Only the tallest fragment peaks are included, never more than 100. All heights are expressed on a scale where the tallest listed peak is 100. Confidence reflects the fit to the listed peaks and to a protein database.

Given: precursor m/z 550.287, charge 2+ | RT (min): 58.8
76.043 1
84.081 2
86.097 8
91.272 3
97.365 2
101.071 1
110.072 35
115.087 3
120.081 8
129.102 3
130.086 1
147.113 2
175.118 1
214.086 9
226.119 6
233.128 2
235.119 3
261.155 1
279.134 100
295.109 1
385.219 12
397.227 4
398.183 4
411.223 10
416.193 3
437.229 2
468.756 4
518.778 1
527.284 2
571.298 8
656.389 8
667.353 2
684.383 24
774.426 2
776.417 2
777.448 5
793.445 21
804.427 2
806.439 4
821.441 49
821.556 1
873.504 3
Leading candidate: RLDWIHPY, probability 0.90
Mods: none
Elemental formula: C53H74N14O12
Theoretical neutral mass: 1098.5611 Da
Share of listed intensity explained: 79%
Backbone bonds with an ion: 4 of 7
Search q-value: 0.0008
Taxon: Paracoccus denitrificans
Stretches of unproven order: R1-D3, P7-Y8
Explained peaks:
279.134: y2
416.193: y3
385.219: b3
571.298: b4
684.383: b5
821.441: b6
411.223: b6++
398.183: y3-H2O
667.353: b5-NH3
656.389: a5
793.445: a6
235.119: internal-HP
437.229: internal-WIH
86.097: immonium L/I
110.072: immonium H

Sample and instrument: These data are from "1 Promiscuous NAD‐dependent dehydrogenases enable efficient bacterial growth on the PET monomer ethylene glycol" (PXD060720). In terms of species, the sample is from Paracoccus denitrificans SD1. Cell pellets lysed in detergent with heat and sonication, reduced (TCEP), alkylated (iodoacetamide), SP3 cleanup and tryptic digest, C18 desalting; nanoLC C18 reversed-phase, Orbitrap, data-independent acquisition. The sample: material: cells. Enzyme used for proteolysis: trypsin. Tandem mass spectra were obtained on Orbitrap Exploris 480 by means of HCD fragmentation.